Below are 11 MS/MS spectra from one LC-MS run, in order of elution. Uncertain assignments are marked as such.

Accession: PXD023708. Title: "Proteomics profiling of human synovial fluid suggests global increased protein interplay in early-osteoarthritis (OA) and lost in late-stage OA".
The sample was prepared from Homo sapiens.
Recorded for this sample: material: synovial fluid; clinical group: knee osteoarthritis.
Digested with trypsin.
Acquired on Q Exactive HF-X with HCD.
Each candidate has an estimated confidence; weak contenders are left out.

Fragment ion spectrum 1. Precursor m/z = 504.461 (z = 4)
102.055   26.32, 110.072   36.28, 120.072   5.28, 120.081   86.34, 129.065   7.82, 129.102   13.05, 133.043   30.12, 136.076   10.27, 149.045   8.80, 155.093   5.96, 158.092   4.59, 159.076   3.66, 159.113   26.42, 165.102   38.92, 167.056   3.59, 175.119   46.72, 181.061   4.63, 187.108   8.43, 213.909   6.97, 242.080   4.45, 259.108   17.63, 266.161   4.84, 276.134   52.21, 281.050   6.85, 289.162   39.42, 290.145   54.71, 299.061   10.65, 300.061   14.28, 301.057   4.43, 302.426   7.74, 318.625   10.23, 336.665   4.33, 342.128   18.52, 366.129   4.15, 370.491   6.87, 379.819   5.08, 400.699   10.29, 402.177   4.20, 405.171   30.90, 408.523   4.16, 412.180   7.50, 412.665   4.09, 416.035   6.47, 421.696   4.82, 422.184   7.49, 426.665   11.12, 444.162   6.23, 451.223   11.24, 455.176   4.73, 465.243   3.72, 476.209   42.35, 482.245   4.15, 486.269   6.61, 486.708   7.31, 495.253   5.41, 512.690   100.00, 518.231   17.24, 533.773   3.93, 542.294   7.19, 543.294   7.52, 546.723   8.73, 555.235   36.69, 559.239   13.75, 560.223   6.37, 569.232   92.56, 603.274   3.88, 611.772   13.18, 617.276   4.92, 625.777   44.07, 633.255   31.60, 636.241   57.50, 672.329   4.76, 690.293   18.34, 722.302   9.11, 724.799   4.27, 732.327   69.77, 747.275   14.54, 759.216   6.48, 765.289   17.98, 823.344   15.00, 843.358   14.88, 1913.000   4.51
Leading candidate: HKEC[+57.0215]C[+57.0215]HGDLLEC[+57.0215]ADDR [99%]
Calculated mass: 2013.8091 Da
Precursor neutral mass: 2013.815 Da
Termini: one end was not made by the enzyme
Fragment matches: 512.690 b_8++, 569.232 b_9++, 636.241 y_5+, 290.145 y_2+, 175.119 y_1+, 625.777 b_10++, 476.209 y_4+, 555.235 b_4+, 110.072 immonium H, 405.171 y_3+, 133.043 immonium C(cam), 102.055 immonium E, 342.128 b_8+++, 690.293 b_11++, 765.289 y_6+, 747.275 y_6-H2O+, 426.665 b_6++, 318.625 y_5++, 560.223 b_9-H2O++, 379.819 b_9+++, 266.161 b_2+, 455.176 b_7++, 158.092 y_1-NH3+

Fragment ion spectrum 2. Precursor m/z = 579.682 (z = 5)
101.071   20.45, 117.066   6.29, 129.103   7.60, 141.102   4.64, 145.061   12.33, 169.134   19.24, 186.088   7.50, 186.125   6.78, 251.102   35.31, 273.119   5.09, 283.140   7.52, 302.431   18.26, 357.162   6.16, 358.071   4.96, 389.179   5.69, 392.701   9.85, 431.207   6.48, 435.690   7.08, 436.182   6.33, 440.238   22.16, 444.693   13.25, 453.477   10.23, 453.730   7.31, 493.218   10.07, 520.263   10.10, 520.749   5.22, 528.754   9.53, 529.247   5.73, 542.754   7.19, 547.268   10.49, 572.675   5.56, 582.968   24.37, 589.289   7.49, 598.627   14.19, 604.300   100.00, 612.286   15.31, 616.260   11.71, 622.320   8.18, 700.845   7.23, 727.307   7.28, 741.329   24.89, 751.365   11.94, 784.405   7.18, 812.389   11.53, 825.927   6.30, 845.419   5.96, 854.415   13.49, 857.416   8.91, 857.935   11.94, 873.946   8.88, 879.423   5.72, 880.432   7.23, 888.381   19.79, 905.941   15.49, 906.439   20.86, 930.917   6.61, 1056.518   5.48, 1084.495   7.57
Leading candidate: SGQSEDRQPVPGQQM[+15.9949]TLK[+57.0215]IEGDHGAR [35%]
Precursor neutral mass: 2893.374 Da
Fragment matches: 604.300 y_16+++, 741.329 y_7+, 440.238 y_4+, 906.439 y_16++ iso1, 101.071 immonium Q, 888.381 b_8+, 905.941 y_16++, 612.286 y_6+, 854.415 y_8+, 444.693 b_8++, 145.061 b_2+, 520.263 y_9++, 493.218 b_9++, 857.416 y_15++, 873.946 y_16-CH4SO++, 1084.495 b_10+, 283.140 int. PGQ, 186.088 int. GQ, 700.845 y_12++, 542.754 b_10++, 435.690 b_8-H2O++, 436.182 b_8-NH3++, 117.066 a_2+, 273.119 b_3+

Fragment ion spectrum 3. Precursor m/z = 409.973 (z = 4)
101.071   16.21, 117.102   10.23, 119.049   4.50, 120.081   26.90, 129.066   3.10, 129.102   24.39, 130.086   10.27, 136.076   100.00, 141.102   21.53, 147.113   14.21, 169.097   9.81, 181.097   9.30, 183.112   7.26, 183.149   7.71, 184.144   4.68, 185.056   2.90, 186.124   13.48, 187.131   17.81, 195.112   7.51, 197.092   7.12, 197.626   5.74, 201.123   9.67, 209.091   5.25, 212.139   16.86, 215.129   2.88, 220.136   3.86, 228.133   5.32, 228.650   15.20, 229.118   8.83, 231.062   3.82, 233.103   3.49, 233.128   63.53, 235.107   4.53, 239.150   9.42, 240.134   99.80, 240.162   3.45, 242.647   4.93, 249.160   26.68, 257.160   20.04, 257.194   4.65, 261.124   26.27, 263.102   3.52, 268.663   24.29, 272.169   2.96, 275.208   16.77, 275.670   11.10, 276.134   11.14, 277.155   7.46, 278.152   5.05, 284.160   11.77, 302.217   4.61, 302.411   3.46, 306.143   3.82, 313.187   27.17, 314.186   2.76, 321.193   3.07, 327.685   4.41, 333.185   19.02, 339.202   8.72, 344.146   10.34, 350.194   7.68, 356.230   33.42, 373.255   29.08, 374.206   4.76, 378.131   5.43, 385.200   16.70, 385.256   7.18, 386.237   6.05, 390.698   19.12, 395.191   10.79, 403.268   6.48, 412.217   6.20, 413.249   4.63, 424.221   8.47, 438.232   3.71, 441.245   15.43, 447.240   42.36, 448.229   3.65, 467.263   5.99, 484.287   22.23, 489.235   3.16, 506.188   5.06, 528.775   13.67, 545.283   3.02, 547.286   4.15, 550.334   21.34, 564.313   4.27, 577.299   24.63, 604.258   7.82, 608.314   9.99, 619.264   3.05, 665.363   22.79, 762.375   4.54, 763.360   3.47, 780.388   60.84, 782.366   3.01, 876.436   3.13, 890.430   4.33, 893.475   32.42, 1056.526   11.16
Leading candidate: AK[+57.0215]VQPYLDDFQKK [75%] or [+57.0215]-AKVQPYLDDFQKK [15%]
Same sequence; the site is what is uncertain.
Precursor neutral mass: 1635.863 Da
Fragment matches (first sequence): 136.076 immonium Y, 240.134 b_2-NH3+, 233.128 int. PY-CO, 780.388 y_6+, 447.240 y_7++, 356.230 b_3+, 893.475 y_7+, 120.081 b_2-H2O++, 249.160 int. YL-CO, 261.124 int. PY, 577.299 y_9++, 129.102 y_1-H2O+, 665.363 y_5+, 484.287 b_4+, 550.334 y_4+, 257.160 b_2+, 390.698 y_6++, 333.185 y_5++, 275.208 y_2+, 385.200 y_9+++, 101.071 immonium Q, 147.113 y_1+, 528.775 y_8++, 1056.526 y_8+, 276.134 int. FQ, 275.670 y_4++, 344.146 int. LDD, 130.086 y_1-NH3+, 201.123 int. LD-CO, 239.150 b_2-H2O+, 229.118 int. LD, 339.202 b_3-NH3+, 604.258 int. PYLDD, 277.155 int. YL, 385.256 y_3-H2O+, 403.268 y_3+, 386.237 y_3-NH3+, 467.263 b_4-NH3+, 378.131 int. DDF, 228.133 int. VQ, 506.188 int. DDFQ, 242.647 b_4++, 374.206 int. PYL, 413.249 int. K[+57.0215]VQ, 762.375 y_6-H2O+, 235.107 int. DF-CO, 564.313 b_5-NH3+, 231.062 int. DD, 438.232 y_7-H2O++, 263.102 int. DF, 763.360 y_6-NH3+, 489.235 int. PYLD, 876.436 y_7-NH3+

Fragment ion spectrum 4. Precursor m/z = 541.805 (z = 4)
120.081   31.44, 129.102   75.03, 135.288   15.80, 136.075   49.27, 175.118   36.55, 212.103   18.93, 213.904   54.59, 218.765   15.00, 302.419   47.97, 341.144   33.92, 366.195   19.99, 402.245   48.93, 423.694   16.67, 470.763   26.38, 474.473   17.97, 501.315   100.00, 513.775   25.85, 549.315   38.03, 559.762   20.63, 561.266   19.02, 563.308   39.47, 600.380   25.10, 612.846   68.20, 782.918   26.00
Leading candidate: KGGVASGFK[+57.0215]HVVPNEVVVQR [20%] or KGGVASGFKH[+57.0215]VVPNEVVVQR [15%]
Same sequence; the site is what is uncertain.
Precursor neutral mass: 2163.191 Da
Fragment matches (first sequence): 501.315 y_4+, 612.846 b_12++, 402.245 y_3+, 563.308 b_11++, 175.118 y_1+, 341.144 int. PNE, 120.081 immonium F, 470.763 y_8++, 782.918 b_15++, 513.775 b_10++, 600.380 y_5+, 212.103 int. PN

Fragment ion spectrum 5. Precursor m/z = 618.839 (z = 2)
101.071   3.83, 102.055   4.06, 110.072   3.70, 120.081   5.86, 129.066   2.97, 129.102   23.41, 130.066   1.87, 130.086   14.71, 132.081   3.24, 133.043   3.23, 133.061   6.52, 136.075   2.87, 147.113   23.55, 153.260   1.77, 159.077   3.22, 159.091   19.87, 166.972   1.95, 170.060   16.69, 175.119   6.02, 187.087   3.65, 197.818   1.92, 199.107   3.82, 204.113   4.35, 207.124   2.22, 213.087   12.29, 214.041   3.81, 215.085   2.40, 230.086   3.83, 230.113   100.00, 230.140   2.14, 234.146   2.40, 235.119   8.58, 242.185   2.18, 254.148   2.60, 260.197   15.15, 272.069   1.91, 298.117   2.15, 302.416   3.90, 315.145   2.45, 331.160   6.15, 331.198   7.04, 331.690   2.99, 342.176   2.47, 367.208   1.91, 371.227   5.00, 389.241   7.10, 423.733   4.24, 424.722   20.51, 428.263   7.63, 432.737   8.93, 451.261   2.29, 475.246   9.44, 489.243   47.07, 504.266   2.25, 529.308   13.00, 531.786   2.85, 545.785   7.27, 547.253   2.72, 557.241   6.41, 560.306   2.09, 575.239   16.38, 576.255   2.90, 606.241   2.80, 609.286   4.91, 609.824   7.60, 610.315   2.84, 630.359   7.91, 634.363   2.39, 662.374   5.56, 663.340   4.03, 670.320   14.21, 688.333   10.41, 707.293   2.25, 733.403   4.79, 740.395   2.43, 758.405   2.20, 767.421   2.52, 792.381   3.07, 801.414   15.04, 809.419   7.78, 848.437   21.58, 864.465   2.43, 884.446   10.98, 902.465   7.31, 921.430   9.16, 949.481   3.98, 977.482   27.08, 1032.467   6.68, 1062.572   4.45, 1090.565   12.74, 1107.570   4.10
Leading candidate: ASLRPHADELK [99%]
Calculated mass: 1235.6622 Da
Precursor neutral mass: 1235.663 Da
Termini: one end was not made by the enzyme
Fragment matches: 489.243 b_9++, 977.482 b_9+, 147.113 y_1+, 129.102 y_1-H2O+, 848.437 b_8+, 424.722 b_8++, 260.197 y_2+, 130.086 y_1-NH3+, 1090.565 b_10+, 809.419 y_7+, 428.263 b_4+, 545.785 b_10++, 389.241 y_3+, 662.374 b_6+, 371.227 y_3-H2O+, 1062.572 a_10+, 102.055 immonium E, 949.481 a_9+, 110.072 immonium H, 159.077 b_2+, 792.381 y_7-NH3+, 331.690 b_6++, 254.148 b_3-H2O+, 504.266 y_4+, 242.185 y_2-H2O+, 367.208 b_7++

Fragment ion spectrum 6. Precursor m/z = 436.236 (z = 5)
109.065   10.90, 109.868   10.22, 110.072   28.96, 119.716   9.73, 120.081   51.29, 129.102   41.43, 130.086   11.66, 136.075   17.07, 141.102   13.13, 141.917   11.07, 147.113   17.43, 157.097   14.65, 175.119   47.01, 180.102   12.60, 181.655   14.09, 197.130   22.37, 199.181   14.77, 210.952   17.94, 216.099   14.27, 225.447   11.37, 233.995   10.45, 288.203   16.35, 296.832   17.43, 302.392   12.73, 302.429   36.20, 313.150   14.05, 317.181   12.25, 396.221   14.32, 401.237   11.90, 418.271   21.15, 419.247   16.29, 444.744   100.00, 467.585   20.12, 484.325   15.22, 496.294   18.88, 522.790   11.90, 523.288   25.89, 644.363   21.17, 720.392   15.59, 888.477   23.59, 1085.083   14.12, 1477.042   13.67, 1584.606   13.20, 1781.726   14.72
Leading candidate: KVDLSFSPSQSLPASHAHLR [90%]
Calculated mass: 2176.1389 Da
Precursor neutral mass: 2176.144 Da
Termini: one end was not made by the enzyme
Fragment matches: 444.744 y_8++, 120.081 immonium F, 175.119 y_1+, 110.072 immonium H, 888.477 y_8+, 467.585 y_13+++, 496.294 y_4+, 296.832 y_8+++, 288.203 y_2+, 720.392 y_6+, 396.221 y_7++, 216.099 int. SQ, 313.150 int. PSQ, 317.181 y_5++

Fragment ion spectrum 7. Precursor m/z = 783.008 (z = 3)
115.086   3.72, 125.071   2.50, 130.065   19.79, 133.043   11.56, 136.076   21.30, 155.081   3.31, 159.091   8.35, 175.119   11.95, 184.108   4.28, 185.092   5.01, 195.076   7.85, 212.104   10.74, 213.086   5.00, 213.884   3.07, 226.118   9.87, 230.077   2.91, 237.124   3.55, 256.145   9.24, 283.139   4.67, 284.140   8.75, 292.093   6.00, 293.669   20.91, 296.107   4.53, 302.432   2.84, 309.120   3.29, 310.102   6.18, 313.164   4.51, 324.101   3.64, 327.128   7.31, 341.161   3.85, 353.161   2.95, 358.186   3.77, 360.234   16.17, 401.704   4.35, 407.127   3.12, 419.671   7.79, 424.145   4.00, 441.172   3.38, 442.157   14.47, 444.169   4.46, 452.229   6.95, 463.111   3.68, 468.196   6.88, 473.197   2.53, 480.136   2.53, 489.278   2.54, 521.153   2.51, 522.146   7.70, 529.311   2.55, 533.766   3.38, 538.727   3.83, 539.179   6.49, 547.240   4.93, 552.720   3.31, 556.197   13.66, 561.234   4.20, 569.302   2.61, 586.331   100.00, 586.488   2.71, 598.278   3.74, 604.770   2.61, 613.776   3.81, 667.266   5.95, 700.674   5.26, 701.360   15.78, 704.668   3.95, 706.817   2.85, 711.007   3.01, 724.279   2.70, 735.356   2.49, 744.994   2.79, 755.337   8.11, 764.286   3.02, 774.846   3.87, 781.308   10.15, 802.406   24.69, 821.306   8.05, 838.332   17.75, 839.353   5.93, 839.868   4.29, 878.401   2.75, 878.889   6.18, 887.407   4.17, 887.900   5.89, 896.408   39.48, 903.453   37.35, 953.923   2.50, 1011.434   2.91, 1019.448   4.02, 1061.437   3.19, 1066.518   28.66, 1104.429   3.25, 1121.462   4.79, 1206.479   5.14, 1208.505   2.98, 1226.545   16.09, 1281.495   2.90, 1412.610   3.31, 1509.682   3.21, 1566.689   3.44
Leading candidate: NPDNDPQGPWC[+57.0215]YTTDPEK[+57.0215]R [75%]
Precursor neutral mass: 2346.002 Da
Fragment matches: 586.331 y_4+, 896.408 y_14++, 903.453 y_7+, 1066.518 y_8+, 802.406 y_6+, 136.076 immonium Y, 293.669 y_4++, 838.332 b_8+, 360.234 y_2+, 1226.545 y_9+, 701.360 y_5+, 442.157 int. PDND, 556.197 b_5+, 175.119 y_1+, 133.043 immonium C(cam), 212.104 b_2+, 781.308 b_7+, 226.118 int. PQ, 256.145 int. PW-CO, 284.140 int. PW, 159.091 immonium W, 755.337 y_11++, 821.306 b_8-NH3+, 195.076 b_2-NH3+, 327.128 b_3+, 452.229 y_7++, 539.179 b_5-NH3+, 310.102 b_3-NH3+, 667.266 int. PDNDPQ, 887.900 y_14-NH3++, 185.092 int. PD-CO, 213.086 int. PD, 1121.462 b_10+, 283.139 int. PQG, 296.107 int. C[+57.0215]Y-CO, 444.169 int. PWC[+57.0215], 401.704 y_6++, 184.108 a_2+, 887.407 y_14-H2O++, 424.145 b_4-NH3+, 774.846 y_12-H2O++, 341.161 int. GPW, 613.776 y_9++, 324.101 int. C[+57.0215]Y, 1566.689 y_12+, 441.172 b_4+, 533.766 y_8++, 155.081 int. GP, 1412.610 y_10+, 309.120 b_3-H2O+, 1104.429 b_10-NH3+, 1509.682 y_11+, 764.286 b_7-NH3+, 230.077 int. DN, 1281.495 b_11+, 706.817 y_10++, 744.994 y_18+++, 569.302 y_4-NH3+, 604.770 y_9-H2O++, 489.278 y_3+, 953.923 y_15++

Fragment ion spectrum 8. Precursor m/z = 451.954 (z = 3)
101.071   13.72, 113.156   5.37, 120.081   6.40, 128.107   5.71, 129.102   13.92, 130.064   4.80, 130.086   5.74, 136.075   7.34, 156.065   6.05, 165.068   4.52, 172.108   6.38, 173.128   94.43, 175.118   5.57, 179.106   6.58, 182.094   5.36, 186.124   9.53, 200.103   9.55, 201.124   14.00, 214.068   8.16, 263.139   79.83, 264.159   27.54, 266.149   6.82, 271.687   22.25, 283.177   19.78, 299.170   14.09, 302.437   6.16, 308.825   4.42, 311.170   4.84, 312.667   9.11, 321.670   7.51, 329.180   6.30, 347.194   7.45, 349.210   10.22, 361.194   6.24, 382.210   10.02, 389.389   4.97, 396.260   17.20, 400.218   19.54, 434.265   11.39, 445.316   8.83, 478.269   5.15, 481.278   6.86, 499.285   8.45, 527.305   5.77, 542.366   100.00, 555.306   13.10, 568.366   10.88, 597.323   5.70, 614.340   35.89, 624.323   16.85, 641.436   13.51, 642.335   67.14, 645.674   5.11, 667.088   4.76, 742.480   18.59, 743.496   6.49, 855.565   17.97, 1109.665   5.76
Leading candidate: TVQAVLTVPK[+57.0215]LK [70%]
Precursor neutral mass: 1352.840 Da
Fragment matches: 542.366 y_4+, 173.128 a_2+, 271.687 y_4++, 283.177 int. PK[+57.0215], 400.218 b_4+, 742.480 y_6+, 855.565 y_7+, 396.260 int. PK[+57.0215]L, 299.170 int. VQA, 201.124 b_2+, 129.102 y_1-H2O+, 101.071 immonium Q, 641.436 y_5+, 568.366 y_10-H2O++, 382.210 b_4-H2O+, 200.103 int. QA, 445.316 y_3+, 499.285 b_5+, 481.278 b_5-H2O+, 172.108 int. QA-CO, 329.180 b_3+, 130.086 y_1-NH3+, 311.170 b_3-H2O+

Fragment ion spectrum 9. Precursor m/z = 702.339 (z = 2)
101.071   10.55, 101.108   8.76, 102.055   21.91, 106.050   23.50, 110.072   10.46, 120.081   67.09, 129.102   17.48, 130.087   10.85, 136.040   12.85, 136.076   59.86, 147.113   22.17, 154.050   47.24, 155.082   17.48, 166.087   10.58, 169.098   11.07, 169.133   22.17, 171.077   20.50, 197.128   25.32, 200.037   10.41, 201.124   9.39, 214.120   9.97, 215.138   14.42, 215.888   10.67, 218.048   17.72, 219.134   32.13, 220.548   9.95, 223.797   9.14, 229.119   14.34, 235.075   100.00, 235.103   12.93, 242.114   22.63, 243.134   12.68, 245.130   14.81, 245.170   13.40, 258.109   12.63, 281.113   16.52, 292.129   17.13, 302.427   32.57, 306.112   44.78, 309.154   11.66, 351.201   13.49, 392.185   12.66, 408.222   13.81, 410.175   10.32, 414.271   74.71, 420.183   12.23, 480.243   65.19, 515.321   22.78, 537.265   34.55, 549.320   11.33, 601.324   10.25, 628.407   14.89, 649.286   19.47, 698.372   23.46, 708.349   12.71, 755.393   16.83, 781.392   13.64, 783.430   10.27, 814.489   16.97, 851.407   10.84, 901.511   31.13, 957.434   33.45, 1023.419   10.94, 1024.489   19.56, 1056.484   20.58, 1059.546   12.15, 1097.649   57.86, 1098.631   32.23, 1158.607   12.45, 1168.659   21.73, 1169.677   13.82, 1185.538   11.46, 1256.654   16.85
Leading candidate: LDYQEGPPGVEIS [99%]
Calculated mass: 1402.6616 Da
Precursor neutral mass: 1402.663 Da
Termini: one end was not made by the enzyme
Fragment matches: 136.076 immonium Y, 957.434 b_9+, 219.134 y_2+, 106.050 y_1+, 698.372 y_7+, 102.055 immonium E, 649.286 b_5+, 755.393 y_8+, 229.119 b_2+, 392.185 b_3+, 1185.538 b_11+, 101.071 immonium Q, 601.324 y_6+, 201.124 a_2+

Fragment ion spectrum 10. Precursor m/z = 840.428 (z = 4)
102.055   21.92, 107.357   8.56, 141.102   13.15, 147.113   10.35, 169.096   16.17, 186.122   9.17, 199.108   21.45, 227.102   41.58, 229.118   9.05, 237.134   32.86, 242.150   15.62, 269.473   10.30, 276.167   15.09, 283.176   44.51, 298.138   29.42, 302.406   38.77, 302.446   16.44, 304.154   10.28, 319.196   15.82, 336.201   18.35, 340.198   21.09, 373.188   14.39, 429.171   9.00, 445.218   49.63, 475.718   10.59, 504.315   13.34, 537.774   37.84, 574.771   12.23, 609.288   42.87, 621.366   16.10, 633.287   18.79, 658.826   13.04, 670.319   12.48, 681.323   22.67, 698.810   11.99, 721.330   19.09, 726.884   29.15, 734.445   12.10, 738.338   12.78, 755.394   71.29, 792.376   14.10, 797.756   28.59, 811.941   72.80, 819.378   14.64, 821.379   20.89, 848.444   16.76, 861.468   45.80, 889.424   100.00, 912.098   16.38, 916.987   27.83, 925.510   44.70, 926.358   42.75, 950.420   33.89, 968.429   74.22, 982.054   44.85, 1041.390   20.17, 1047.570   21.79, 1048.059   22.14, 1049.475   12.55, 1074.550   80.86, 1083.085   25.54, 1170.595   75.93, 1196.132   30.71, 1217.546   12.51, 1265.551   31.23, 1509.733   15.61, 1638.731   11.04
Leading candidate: VHVSEEGTEPEAMLQVLGPK[+57.0215]PALPAGTEDTAK [75%]
Precursor neutral mass: 3357.683 Da
Fragment matches: 889.424 y_9+, 1170.595 y_12+, 968.429 b_9+, 811.941 y_16++, 755.394 y_15++, 445.218 y_9++, 861.468 y_17++, 982.054 y_19++, 925.510 y_18++, 283.176 int. PK[+57.0215], 227.102 int. EP, 950.420 b_9-H2O+, 237.134 b_2+, 1265.551 b_12+, 1196.132 y_23++, 298.138 int. PEA, 726.884 y_14++, 797.756 y_23+++, 916.987 y_18-NH3++, 1083.085 y_21++, 681.323 b_6+, 102.055 immonium E, 1047.570 y_20++, 199.108 int. EP-CO, 340.198 int. GPK[+57.0215], 821.379 b_8-H2O+, 721.330 y_7+, 633.287 b_12++, 336.201 b_3+, 169.096 int. PA, 319.196 y_3+, 242.150 int. LQ, 819.378 b_15++, 373.188 int. MLQ, 792.376 y_8+, 141.102 int. PA-CO, 738.338 b_7+, 670.319 int. PEAMLQ, 698.810 b_13++, 475.718 b_9-H2O++, 147.113 y_1+

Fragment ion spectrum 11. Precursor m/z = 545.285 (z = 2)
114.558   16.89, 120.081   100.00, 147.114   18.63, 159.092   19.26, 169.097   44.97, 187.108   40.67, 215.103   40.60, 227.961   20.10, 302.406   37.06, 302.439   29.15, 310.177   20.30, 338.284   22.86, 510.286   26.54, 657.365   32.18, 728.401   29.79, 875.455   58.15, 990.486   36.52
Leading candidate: VDFAFSLYK [99%]
Calculated mass: 1088.5542 Da
Precursor neutral mass: 1088.555 Da
Termini: one end was not made by the enzyme
Fragment matches: 120.081 immonium F, 875.455 y_7+, 187.108 a_2+, 215.103 b_2+, 990.486 y_8+, 657.365 y_5+, 728.401 y_6+, 510.286 y_4+, 310.177 y_2+, 147.114 y_1+